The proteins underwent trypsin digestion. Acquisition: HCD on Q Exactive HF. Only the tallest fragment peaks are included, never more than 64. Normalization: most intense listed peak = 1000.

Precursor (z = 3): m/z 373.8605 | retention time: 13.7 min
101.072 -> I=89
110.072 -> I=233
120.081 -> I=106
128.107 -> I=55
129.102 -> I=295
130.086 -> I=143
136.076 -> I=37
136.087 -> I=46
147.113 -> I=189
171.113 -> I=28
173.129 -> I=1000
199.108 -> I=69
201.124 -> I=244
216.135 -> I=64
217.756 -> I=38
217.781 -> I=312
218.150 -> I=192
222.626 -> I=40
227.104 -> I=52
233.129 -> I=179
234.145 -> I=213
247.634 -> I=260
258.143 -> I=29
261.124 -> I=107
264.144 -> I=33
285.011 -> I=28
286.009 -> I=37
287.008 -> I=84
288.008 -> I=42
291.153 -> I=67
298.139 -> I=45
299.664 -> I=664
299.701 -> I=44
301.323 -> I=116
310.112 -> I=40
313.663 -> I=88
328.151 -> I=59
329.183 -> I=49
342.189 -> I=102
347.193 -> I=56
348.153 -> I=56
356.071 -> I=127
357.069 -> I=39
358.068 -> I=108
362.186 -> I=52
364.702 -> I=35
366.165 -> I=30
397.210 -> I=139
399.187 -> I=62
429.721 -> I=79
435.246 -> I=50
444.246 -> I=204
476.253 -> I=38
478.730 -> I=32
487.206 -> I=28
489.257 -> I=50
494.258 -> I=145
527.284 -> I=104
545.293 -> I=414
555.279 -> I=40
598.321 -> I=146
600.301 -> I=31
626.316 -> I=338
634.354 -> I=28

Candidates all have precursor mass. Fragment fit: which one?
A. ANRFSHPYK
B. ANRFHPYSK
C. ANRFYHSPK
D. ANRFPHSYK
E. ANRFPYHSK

B fits best. Matched b and y ions per candidate: 3 for A, 11 for B, 3 for C, 6 for D and 4 for E.

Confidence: confident
Peak annotations: 626.316 b5, 129.102 y1-H2O, 247.634 y4^2, 110.072 imm(H), 234.145 y2, 147.113 y1, 598.321 a5, 494.258 y4, 130.086 y1-NH3, 397.210 y3, 120.081 imm(F), 342.189 b3, 313.663 b5^2, 199.108 y3^2, 216.135 y2-H2O, 348.153 internal-PYS, 362.186 b6^2, 489.257 b4, 555.279 internal-NRFH, 476.253 y4-H2O, 136.076 imm(Y)